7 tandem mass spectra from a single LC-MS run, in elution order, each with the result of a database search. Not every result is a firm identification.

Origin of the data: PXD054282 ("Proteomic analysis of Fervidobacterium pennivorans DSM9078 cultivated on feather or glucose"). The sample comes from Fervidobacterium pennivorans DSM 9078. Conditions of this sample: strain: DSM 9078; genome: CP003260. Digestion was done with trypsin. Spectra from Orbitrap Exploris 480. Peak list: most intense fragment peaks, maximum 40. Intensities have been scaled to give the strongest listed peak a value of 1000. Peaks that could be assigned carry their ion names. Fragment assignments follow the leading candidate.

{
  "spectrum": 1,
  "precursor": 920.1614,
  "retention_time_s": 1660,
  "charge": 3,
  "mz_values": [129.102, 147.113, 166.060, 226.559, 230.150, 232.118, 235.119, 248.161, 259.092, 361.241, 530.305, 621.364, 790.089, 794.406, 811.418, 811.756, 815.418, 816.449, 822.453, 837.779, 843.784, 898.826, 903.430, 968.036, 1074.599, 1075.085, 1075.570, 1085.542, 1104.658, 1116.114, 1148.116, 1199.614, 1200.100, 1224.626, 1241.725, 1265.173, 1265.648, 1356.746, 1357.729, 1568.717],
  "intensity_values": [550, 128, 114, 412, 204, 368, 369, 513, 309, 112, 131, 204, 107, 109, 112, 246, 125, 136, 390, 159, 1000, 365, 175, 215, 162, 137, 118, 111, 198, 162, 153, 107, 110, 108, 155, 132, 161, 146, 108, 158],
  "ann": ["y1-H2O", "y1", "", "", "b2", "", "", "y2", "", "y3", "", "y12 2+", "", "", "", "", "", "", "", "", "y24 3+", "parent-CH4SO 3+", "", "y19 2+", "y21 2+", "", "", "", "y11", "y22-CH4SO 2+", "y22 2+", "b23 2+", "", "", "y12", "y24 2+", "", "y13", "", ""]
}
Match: TKPHM[+15.9949]NVGTIGHIDHGKTTLTAAITK, strong, 90%
Calculated monoisotopic mass: 2757.4596 Da
Precursor error: +1.0 ppm
Protein's organism: Fervidobacterium pennivorans

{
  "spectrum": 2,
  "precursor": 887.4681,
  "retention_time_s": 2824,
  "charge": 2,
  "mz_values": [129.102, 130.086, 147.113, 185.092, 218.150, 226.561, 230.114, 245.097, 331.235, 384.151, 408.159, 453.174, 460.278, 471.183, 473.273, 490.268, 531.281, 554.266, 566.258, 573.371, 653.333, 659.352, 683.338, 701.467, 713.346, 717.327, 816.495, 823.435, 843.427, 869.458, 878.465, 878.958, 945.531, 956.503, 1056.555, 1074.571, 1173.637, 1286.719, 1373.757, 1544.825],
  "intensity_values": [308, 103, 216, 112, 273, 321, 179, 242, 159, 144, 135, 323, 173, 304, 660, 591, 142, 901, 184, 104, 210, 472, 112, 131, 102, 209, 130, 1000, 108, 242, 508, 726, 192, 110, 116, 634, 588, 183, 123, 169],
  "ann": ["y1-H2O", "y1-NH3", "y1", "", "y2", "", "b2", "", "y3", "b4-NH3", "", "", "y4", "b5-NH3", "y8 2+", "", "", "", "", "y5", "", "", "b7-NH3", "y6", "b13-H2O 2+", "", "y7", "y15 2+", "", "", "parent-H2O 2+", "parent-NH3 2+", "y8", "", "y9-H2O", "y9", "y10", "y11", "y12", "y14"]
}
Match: QTGNSLVEEDKIELAK, very strong, 99%
Calculated monoisotopic mass: 1772.9156 Da
Precursor error: +3.4 ppm
Protein's organism: Fervidobacterium pennivorans

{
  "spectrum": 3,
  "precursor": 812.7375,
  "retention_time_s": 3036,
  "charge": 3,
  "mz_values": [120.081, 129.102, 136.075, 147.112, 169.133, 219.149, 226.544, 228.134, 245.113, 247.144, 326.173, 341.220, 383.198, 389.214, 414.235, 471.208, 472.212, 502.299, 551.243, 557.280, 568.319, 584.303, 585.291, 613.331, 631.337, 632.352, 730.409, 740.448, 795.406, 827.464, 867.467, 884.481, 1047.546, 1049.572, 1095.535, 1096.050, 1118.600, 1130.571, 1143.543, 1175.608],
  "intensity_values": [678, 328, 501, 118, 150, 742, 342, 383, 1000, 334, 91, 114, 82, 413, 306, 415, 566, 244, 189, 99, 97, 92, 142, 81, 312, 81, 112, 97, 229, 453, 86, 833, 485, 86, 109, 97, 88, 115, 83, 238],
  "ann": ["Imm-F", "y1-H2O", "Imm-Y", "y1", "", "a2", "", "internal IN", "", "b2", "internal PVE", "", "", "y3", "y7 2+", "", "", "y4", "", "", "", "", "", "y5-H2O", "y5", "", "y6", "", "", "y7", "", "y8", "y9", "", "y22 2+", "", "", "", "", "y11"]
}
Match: VFTGNKGPNTGGMGAYGPVEINQK, very strong, 99%
Calculated monoisotopic mass: 2435.1903 Da
Precursor error: +0.1 ppm
Protein's organism: Fervidobacterium pennivorans

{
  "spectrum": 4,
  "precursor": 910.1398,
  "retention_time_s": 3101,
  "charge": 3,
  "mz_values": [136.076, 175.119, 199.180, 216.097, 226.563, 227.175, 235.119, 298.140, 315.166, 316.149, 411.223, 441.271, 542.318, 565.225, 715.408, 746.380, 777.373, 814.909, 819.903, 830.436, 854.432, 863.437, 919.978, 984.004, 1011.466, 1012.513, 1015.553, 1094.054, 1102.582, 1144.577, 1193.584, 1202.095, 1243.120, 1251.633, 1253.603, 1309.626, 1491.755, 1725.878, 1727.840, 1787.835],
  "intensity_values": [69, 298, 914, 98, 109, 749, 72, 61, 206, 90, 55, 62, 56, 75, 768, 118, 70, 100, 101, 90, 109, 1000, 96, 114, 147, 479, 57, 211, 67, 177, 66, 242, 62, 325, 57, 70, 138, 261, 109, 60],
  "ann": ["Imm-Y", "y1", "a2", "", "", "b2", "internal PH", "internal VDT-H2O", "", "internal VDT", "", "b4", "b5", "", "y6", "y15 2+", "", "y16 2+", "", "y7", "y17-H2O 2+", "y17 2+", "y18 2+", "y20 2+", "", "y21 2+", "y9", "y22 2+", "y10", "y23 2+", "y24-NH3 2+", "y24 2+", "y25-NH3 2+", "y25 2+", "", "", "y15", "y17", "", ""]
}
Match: IIVDTYGGAIPHGGGAFSGKDPTKVDR, very strong, 99%
Calculated monoisotopic mass: 2727.3980 Da
Precursor error: -0.2 ppm
Protein's organism: Fervidobacterium pennivorans

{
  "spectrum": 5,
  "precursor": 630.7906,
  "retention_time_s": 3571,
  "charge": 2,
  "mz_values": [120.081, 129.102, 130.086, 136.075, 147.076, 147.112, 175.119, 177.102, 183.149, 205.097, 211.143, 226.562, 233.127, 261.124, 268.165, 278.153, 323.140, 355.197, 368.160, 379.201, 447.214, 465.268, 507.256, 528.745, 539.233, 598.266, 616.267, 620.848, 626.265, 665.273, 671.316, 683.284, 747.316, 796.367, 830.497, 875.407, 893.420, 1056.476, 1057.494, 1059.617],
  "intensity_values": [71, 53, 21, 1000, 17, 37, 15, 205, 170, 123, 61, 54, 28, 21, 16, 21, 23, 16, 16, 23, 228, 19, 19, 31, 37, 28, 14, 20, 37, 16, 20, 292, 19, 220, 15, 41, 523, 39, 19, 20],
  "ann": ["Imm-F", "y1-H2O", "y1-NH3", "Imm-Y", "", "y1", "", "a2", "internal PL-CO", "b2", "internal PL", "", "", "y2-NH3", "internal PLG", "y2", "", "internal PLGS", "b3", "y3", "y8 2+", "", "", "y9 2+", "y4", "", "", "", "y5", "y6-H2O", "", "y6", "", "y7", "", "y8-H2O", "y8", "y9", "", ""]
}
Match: GFYPLGSC[+57.0215]TMK, very strong, 99%
Calculated monoisotopic mass: 1259.5679 Da
Precursor error: -1.0 ppm
Protein's organism: Fervidobacterium pennivorans

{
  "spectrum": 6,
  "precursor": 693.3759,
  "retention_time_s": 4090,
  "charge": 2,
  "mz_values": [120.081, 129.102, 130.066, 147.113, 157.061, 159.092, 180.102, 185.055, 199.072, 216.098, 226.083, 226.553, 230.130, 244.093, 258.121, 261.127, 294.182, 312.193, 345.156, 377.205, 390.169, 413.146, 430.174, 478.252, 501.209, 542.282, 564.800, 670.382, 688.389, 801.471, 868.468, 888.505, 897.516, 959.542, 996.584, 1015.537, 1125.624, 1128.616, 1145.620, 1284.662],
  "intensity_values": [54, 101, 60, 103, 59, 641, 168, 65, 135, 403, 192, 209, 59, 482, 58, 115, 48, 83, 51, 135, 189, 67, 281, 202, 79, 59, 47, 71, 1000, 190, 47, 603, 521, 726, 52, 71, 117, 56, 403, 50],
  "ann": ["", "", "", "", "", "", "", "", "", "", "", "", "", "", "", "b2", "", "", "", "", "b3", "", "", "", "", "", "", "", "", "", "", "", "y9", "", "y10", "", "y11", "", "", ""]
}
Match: IM[+15.9949]EVPVGEGLLGR, strong, 90%
Calculated monoisotopic mass: 1384.7384 Da
Precursor error: -0.9 ppm
Protein's organism: Fervidobacterium pennivorans

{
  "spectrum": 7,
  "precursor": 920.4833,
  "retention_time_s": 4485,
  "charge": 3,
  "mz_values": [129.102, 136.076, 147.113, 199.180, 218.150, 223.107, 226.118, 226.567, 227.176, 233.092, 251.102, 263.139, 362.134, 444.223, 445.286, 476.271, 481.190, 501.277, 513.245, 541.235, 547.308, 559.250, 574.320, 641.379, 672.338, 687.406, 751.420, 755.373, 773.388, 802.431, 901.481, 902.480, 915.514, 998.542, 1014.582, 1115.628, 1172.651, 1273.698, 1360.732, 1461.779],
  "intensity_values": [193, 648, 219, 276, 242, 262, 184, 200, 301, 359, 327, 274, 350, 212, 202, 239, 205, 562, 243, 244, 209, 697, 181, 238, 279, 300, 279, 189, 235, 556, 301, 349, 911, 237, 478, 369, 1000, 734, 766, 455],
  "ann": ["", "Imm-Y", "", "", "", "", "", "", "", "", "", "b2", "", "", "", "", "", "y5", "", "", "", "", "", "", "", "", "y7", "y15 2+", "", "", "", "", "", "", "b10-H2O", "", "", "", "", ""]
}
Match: YVVLTVGKDGAFASDGESLVHIPASAR, weak, 60%; else something else, weak, 40%